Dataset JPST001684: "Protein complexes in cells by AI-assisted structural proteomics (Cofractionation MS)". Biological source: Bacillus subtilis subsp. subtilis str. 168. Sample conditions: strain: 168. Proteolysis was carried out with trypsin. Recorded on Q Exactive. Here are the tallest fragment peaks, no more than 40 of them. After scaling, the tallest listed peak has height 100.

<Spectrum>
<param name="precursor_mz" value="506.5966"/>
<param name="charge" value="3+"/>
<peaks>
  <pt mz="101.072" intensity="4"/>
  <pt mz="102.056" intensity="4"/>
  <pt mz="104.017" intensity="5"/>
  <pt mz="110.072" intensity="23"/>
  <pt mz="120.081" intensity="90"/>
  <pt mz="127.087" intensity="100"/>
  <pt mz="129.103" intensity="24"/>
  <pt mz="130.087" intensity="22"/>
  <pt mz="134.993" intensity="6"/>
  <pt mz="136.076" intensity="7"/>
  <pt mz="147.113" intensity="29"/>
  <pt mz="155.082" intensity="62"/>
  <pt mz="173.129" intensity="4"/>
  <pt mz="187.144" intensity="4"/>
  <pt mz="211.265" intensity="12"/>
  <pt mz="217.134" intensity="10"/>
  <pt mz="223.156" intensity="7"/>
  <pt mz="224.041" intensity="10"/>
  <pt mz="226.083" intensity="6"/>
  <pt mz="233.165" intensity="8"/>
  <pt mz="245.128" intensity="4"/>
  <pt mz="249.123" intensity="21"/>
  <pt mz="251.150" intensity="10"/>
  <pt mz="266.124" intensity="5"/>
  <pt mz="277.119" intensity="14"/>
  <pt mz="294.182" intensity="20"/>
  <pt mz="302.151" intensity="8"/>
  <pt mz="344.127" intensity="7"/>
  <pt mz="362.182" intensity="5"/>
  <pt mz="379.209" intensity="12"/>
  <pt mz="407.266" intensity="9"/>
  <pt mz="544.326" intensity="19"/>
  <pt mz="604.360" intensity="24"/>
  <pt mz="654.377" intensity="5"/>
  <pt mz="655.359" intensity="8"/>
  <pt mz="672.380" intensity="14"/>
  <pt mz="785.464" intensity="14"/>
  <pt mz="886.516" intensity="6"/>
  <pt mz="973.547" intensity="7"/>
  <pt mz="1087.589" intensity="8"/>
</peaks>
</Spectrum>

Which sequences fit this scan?
1) GPFENSTIQHIFK	confident, 99%

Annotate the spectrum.
- 101.072: immonium Q
- 102.056: immonium E
- 110.072: immonium H
- 120.081: immonium F
- 127.087: a2
- 129.103: y1-18
- 130.087: y1-17
- 147.113: y1
- 155.082: b2
- 217.134: int. PF-28
- 223.156: int. HI-28
- 245.128: int. PF
- 249.123: int. FE-28
- 251.150: int. HI
- 266.124: int. QH
- 277.119: int. FE
- 294.182: y2
- 302.151: b3
- 379.209: int. IQH
- 407.266: y3
- 544.326: y4
- 655.359: y5-17
- 672.380: y5
- 785.464: y6
- 886.516: y7
- 973.547: y8
- 1087.589: y9